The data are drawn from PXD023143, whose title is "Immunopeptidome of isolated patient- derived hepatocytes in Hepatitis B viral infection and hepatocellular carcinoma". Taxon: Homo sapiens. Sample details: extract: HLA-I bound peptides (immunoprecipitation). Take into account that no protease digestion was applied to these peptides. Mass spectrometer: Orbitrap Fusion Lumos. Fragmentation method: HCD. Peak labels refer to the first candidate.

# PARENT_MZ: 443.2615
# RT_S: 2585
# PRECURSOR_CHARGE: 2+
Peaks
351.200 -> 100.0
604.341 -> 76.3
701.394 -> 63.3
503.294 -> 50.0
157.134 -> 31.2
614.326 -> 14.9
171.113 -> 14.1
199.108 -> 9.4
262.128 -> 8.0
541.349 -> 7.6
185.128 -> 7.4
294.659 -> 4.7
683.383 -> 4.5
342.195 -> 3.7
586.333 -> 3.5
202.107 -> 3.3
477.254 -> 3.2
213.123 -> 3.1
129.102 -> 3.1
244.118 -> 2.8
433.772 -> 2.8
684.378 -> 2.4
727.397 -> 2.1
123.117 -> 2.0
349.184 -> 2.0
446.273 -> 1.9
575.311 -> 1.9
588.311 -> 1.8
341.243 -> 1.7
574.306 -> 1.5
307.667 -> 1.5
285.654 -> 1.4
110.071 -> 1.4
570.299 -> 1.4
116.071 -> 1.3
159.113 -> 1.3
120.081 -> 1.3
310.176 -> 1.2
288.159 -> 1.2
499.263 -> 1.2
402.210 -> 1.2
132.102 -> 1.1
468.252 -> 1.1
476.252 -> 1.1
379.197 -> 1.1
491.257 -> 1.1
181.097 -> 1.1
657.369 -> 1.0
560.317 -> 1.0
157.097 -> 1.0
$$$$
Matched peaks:
y7++ 351.200
y6 604.341
y7 701.394
y5 503.294
a2 157.134
int(PT-CO) 171.113
int(PT) 199.108
b2 185.128
b7 683.383
b7++ 342.195
y6-H2O 586.333
y4 446.273
int(PTGSRA) 570.299
int(PTGSR) 499.263
int(TGSR) 402.210
y1 132.102
int(PT-H2O) 181.097
Possible peptides:
1. ALPTGSRAL	secure
Mods: none
Theoretical neutral mass: 884.5080 Da
Share of listed intensity explained: 81%
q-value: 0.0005
Source protein: E3 ubiquitin-protein ligase MYCBP2 (MYCBP2, O75592)
Measured neutral mass: 884.508 Da
Residues whose order the peaks leave open: A1-L2, S6-R7